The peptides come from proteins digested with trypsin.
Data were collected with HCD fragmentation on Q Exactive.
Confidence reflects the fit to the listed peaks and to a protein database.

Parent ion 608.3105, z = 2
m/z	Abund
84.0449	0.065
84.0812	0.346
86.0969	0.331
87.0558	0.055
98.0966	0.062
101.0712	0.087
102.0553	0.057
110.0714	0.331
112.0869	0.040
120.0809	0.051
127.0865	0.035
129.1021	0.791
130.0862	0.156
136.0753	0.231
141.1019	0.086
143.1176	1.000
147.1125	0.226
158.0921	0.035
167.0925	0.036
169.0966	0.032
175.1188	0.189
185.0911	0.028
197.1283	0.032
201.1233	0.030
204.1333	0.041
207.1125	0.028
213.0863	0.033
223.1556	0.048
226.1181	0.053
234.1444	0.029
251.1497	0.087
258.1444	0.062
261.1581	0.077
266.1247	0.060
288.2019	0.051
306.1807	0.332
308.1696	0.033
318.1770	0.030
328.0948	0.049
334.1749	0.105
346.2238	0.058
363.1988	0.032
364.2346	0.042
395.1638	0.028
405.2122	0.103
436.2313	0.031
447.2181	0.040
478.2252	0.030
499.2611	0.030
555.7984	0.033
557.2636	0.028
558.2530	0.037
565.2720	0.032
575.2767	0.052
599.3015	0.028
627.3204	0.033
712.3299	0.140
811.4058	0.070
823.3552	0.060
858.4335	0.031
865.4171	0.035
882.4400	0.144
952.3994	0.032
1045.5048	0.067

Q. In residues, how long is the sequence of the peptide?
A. Number of residues: 10.

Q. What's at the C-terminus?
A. The residue is lysine (K).

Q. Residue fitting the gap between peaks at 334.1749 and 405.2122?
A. For a gap of 71.0373, the match is alanine (A), with residue mass 71.0371.

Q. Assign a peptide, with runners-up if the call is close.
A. {"[+57.0215]-LYAVHQEGNK": "highly likely"}

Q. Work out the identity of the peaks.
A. a1 at 143.1176 | y1-H2O at 129.1021 | imm. K-NH3 at 84.0812 | a2 at 306.1807 | imm. L/I at 86.0969 | imm. H at 110.0714 | imm. Y at 136.0753 | y1 at 147.1125 | y1-NH3 at 130.0862 | y8 at 882.4400 | y6 at 712.3299 | b2 at 334.1749 | b3 at 405.2122 | imm. Q at 101.0712 | y2 at 261.1581 | y7 at 811.4058 | y9 at 1045.5048 | imm. E-H2O at 84.0449 | internal HQ at 266.1247 | imm. E at 102.0553 | imm. N at 87.0558 | y5 at 575.2767 | y4 at 447.2181 | y5-NH3 at 558.2530 | y8-NH3 at 865.4171 | internal AVH at 308.1696 | internal AVHQ at 436.2313 | y3 at 318.1770 | internal HQE at 395.1638 | y5-H2O at 557.2636 | precursor-H2O(2+) at 599.3015

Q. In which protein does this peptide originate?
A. T-complex protein 1 subunit theta (CCT8, P50990), residues 467 to 476.